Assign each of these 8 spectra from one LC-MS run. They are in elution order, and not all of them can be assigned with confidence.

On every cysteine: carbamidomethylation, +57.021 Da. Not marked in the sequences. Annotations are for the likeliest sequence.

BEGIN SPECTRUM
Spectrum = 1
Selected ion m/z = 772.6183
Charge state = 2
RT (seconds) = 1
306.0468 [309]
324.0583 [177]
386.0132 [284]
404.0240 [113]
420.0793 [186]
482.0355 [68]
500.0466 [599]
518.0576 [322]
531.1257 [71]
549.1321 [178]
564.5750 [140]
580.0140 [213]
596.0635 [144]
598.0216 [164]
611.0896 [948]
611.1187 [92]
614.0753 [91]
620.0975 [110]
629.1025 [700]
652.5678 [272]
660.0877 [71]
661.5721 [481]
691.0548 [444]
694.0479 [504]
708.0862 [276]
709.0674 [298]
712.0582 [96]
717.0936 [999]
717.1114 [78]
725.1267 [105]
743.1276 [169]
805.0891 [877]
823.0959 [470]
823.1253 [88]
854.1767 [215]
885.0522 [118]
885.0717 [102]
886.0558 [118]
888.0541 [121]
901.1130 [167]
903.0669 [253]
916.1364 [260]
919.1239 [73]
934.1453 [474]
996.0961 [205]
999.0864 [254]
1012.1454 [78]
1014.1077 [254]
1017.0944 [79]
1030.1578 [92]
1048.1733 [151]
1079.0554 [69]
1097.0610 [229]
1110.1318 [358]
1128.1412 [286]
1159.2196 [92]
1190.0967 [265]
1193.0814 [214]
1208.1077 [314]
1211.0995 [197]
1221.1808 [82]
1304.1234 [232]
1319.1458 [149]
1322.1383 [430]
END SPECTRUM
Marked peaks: nothing assigned
Proposed sequence: unassigned

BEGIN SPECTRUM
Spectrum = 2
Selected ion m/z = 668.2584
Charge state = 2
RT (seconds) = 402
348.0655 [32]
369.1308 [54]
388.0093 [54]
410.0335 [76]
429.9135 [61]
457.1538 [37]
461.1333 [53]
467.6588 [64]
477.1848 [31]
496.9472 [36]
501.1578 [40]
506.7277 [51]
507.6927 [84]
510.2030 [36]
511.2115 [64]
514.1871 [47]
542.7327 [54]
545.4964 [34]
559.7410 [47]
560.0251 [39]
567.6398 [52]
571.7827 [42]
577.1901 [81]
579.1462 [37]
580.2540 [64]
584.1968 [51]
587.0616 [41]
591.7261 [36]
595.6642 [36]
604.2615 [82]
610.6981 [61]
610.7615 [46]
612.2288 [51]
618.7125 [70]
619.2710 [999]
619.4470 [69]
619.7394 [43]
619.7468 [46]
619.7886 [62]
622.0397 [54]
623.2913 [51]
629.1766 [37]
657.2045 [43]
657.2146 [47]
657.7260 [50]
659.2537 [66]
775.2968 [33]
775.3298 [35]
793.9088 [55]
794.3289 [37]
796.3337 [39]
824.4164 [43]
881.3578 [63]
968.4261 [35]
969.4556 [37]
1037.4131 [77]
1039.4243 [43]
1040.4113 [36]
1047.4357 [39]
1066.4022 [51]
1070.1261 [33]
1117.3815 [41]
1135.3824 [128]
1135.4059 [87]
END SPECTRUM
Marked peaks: nothing assigned
Proposed sequence: no peptide assigned

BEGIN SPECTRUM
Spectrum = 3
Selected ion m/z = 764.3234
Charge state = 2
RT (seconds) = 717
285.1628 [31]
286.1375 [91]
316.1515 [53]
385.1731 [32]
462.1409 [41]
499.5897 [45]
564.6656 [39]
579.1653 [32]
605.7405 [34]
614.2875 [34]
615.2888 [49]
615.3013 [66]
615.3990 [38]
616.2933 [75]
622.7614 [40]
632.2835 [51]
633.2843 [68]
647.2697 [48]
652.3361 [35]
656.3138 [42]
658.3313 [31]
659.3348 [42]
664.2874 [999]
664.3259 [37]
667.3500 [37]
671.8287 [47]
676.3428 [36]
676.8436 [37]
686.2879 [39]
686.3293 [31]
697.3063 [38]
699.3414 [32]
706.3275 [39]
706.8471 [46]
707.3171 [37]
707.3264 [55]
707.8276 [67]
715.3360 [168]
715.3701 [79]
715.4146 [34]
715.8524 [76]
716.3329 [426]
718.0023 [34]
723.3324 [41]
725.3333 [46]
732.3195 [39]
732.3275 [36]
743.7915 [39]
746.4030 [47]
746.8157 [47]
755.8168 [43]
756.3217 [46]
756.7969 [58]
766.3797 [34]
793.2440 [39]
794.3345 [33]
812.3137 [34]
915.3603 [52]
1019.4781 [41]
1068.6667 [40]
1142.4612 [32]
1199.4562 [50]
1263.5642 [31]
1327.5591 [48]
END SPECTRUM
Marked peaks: nothing assigned
Proposed sequence: no reliable match

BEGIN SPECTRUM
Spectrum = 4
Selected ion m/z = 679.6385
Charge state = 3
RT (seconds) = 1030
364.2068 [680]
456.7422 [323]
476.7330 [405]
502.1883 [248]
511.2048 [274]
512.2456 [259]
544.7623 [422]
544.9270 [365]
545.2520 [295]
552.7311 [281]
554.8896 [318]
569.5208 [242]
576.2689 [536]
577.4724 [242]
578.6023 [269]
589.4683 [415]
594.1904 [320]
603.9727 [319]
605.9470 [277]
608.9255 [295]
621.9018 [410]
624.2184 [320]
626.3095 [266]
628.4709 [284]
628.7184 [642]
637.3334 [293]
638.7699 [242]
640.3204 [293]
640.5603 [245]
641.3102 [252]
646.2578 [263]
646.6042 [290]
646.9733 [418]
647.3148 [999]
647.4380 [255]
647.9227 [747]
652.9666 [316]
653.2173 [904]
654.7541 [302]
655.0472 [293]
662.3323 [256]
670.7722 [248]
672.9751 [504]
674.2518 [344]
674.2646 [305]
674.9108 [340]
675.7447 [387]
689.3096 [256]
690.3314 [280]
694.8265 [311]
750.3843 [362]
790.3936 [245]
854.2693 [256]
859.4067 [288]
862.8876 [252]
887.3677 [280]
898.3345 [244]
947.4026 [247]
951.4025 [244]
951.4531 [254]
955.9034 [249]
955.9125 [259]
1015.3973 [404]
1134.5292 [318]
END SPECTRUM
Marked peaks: 1015.40 is y8 | 637.33 is b6 | 951.45 is b9 +QDA | 576.27 is b11 2+ +AE | 689.31 is y6-H3PO4 | 646.97 is p-H3PO4 3+
Proposed sequence: ENAPKPQDAAEVSS(+79.97)EQEK
Match probability: 55%
Could also be: ENAPKPQDAAEVS(+79.97)SEQEK (confidence 35%)
Positional isomers that this scan does not fully resolve.

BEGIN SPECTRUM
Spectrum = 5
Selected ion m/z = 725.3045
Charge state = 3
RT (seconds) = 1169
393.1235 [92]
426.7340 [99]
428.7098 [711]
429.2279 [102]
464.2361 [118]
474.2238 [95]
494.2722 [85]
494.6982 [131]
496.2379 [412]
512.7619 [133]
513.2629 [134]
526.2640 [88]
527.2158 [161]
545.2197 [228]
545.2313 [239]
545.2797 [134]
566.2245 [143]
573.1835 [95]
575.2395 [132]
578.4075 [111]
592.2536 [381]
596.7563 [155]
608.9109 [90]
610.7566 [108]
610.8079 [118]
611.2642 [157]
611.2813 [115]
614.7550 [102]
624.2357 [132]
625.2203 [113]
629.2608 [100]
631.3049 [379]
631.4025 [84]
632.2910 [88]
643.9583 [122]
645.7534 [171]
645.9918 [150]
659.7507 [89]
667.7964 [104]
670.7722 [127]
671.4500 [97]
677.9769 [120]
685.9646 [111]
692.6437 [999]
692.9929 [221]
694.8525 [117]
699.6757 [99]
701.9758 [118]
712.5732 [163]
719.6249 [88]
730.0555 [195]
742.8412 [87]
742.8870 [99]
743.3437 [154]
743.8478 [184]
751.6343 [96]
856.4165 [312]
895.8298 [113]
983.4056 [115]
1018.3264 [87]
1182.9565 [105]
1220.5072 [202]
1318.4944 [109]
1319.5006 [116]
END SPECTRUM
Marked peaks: 624.24 is y10 2+ | 1318.49 is y11 +A | 659.75 is y11 2+ | 743.34 is b7 | 856.42 is b8 +L | 575.24 is y10-H3PO4 2+ | 1220.51 is y11-H3PO4 | 610.76 is y11-H3PO4 2+ | 629.26 is b6-NH3 | 692.64 is p-H3PO4 3+ | 719.62 is p-NH3 3+ | 1319.50 is y11 iso1
Proposed sequence: MNLTEGPLAM(+15.99)AEM(+15.99)DPT(+79.97)QGR
Match probability: 35%
Could also be: other (confidence 65%)

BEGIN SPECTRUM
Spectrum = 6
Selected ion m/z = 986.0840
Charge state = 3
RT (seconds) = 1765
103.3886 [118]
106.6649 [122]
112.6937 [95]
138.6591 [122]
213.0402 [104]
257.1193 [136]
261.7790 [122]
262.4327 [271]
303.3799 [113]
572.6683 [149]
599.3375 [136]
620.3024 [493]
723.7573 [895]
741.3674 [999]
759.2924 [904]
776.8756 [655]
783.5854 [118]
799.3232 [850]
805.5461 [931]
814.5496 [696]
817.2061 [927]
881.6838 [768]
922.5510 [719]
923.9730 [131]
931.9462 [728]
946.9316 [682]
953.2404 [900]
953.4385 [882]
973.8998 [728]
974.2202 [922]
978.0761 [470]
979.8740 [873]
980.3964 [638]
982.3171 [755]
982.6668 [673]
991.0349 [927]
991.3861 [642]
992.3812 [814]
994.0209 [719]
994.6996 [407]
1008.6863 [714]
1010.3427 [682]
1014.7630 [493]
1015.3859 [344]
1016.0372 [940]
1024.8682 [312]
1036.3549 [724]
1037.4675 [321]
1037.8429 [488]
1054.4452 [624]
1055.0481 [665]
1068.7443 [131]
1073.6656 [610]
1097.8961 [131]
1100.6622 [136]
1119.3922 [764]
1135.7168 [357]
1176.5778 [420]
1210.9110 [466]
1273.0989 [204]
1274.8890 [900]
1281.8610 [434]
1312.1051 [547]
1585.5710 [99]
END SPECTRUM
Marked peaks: nothing assigned
Proposed sequence: not identified

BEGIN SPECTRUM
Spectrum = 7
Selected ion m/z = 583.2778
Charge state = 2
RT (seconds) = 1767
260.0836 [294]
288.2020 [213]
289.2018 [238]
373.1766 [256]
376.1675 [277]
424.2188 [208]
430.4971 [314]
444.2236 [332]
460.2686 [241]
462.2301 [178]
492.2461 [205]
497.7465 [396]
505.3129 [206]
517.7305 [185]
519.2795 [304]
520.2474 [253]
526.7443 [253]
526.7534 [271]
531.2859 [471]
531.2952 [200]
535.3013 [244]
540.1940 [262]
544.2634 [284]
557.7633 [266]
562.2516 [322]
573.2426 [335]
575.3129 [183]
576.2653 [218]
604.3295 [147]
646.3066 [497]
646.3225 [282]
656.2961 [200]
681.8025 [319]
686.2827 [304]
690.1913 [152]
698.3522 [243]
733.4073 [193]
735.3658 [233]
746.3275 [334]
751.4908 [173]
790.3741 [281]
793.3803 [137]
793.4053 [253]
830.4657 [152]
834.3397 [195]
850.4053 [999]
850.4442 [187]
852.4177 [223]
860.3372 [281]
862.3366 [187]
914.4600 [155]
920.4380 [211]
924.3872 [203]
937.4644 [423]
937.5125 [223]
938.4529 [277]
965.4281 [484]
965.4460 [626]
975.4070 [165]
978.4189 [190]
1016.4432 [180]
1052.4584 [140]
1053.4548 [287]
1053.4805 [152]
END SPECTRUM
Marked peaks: 288.20 is y2 +LR | 793.38 is y7 | 850.41 is y8 +G | 965.43 is y9 +D | 1052.46 is y10 +S | 526.74 is y10 2+ | 373.18 is b4 | 517.73 is y10-H2O 2+ | 860.34 is b9-H2O
Proposed sequence: LSDGDMTSALR
Match probability: 60%
Could also be: other (confidence 40%)

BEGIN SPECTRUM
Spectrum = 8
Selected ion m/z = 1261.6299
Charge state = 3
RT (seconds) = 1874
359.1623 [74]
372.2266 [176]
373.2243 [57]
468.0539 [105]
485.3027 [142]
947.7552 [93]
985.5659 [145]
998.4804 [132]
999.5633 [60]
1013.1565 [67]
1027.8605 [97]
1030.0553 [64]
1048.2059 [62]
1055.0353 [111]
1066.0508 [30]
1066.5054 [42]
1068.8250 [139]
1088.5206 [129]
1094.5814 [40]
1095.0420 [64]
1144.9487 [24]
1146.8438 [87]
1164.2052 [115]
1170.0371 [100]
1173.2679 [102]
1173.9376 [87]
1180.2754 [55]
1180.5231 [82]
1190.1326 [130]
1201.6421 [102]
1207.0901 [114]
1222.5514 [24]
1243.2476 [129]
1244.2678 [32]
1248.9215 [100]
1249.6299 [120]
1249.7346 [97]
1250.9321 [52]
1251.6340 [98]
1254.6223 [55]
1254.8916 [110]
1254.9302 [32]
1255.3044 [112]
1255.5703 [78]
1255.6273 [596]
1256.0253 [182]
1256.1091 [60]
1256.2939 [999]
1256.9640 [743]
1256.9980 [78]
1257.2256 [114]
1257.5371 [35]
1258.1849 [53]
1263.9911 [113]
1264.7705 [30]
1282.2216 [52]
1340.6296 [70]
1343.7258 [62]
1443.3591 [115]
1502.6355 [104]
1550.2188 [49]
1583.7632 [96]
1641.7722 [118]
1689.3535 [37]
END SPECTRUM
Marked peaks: nothing assigned
Proposed sequence: not identified

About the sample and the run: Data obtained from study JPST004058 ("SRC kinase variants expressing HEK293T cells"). Origin (species): Homo sapiens. The sample: strain: HEK293T; material: cell lysate; extract: TiO2 phosphopeptide enrichment. Proteins were cut into peptides with trypsin.